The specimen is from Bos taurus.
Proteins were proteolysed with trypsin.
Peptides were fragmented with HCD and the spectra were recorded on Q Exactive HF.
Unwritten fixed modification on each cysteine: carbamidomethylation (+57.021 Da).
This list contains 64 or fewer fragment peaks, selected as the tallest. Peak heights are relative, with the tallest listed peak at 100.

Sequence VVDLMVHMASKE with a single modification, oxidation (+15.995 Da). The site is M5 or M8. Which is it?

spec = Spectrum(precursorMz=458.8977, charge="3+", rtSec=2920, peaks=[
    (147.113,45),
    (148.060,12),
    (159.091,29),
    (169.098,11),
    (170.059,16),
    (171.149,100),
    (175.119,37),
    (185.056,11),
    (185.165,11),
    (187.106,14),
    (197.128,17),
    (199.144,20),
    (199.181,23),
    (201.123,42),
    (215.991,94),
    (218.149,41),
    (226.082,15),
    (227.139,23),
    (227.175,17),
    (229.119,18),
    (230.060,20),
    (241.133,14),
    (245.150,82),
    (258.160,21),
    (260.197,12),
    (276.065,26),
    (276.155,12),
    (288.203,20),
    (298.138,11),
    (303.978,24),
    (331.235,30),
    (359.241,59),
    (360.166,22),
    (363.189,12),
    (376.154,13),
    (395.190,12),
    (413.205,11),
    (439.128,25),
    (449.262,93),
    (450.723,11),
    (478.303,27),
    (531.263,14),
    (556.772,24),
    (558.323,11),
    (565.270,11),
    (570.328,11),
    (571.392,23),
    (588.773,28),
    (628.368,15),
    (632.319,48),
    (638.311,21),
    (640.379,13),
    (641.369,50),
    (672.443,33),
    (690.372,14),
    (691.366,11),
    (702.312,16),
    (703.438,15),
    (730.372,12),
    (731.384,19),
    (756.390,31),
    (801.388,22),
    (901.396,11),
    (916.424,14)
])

Evidence: y5 at 565.270, y6 at 702.312 and y7 at 801.388. Fits M5. Does not fit M8. The modification is placed on M5, which gives VVDLM[Oxidation]VHMASKE.

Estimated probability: 99%
Ions assigned: y1 +E at 148.060, y2 +K at 276.155, y3 +S at 363.189, y5 +MA at 565.270, y6 +H at 702.312, y7 +V at 801.388, y9^2 +LM[Oxidation] at 531.263, y10^2 +D at 588.773, y11^2 +V at 638.311, b2 +VV at 199.144, y10-CH4SO^2 at 556.772, a2 at 171.149
Probably co-isolated: CDYFLAK, 2+, precursor 458.72. Ions: y1 at 147.113, y2 at 218.149, b2 at 276.065, y3 at 331.235, b3 at 439.128, y4 at 478.303, y5 at 641.369, y6 at 756.390